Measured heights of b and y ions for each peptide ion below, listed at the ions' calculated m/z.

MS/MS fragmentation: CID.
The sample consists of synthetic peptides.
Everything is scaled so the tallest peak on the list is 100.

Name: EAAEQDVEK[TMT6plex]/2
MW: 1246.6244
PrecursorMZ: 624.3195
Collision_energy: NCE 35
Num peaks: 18
201.087 6 b2+
360.210 3 y4++
376.276 63 y1+
401.167 2 b4+
424.240 6 y5++
488.761 8 y6++
505.318 86 y2+
524.280 24 y7++
529.225 33 b5+
559.798 37 y8++
604.387 100 y3+
644.252 10 b6+
719.414 30 y4+
743.321 18 b7+
847.472 18 y5+
872.363 20 b8+
976.515 6 y6+
1047.552 1 y7+

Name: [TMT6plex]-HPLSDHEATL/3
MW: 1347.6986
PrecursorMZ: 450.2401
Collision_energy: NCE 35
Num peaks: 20
132.102 4 y1+
184.118 2 b1++
233.150 20 y2+
285.648 4 y5++
289.187 12 b3++
304.187 2 y3+
332.703 4 b4++
343.161 4 y6++
367.229 57 b1+
386.677 4 y7++
390.216 10 b5++
433.229 16 y4+
458.746 10 b6++
491.746 59 y9++
523.267 37 b7++
558.785 73 b8++
570.288 2 y5+
609.309 100 b9++
772.347 16 y7+
779.425 2 b5+

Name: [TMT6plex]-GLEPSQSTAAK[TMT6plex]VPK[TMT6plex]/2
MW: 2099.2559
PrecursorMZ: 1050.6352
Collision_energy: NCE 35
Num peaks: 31
376.276 9 y1+
400.276 6 b2+
473.328 52 y2+
529.318 26 b3+
572.397 9 y3+
586.892 2 y7++
626.371 2 b4+
630.408 1 y8++
713.403 3 b5+
764.940 41 b11++
786.480 41 y11++
814.475 36 b12++
841.462 10 b6+
851.001 5 y12++
907.543 9 y13++
928.494 6 b7+
929.655 13 y4+
1000.692 100 y5+
1029.541 18 b8+
1071.729 7 y6+
1100.578 12 b9+
1171.616 10 b10+
1172.777 11 y7+
1259.809 8 y8+
1387.867 2 y9+
1474.899 2 y10+
1528.874 23 b11+
1571.952 32 y11+
1627.942 43 b12+
1700.995 3 y12+
1724.995 1 b13+

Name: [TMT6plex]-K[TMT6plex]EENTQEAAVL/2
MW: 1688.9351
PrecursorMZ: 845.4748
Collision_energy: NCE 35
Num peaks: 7
594.835 3 b6++
659.356 17 b7++
694.875 23 b8++
716.471 4 b2+
730.393 100 b9++
731.393 8 y7+
779.927 54 b10++

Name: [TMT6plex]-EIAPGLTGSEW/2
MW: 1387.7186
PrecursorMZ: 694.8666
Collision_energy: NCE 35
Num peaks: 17
205.097 2 y1+
334.140 3 y2+
359.213 3 b1+
421.172 1 y3+
472.297 19 b2+
478.193 7 y4+
543.334 100 b3+
579.241 31 y5+
640.387 1 b4+
810.492 46 b6+
846.399 78 y8+
911.540 15 b7+
917.436 17 y9+
968.561 7 b8+
1030.520 1 y10+
1055.593 11 b9+
1184.636 17 b10+